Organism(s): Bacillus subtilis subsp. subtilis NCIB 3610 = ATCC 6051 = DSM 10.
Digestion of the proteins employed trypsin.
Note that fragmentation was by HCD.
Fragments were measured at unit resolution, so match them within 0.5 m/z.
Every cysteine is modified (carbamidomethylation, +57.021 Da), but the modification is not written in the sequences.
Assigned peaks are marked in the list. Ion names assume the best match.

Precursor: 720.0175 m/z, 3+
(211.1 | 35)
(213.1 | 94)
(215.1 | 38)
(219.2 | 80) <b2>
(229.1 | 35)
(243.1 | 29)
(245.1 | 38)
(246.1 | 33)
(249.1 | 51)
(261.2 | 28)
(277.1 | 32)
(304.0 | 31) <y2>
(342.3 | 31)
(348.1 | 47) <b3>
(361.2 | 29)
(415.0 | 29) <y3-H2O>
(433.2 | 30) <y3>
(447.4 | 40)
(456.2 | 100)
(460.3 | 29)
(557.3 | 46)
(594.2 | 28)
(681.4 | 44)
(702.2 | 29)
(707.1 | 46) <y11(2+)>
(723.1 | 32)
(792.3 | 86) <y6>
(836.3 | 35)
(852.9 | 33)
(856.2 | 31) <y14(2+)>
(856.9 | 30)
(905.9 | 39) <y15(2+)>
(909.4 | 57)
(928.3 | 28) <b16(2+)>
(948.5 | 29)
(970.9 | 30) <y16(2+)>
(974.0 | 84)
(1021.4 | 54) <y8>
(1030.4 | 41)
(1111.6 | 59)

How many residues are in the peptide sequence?
Length: 18 residues.

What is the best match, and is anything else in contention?
AFEVDALDYLTKPFDEER - very strong

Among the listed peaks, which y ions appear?
y2, y3, y6, y8, y11, y14, y15 and y16.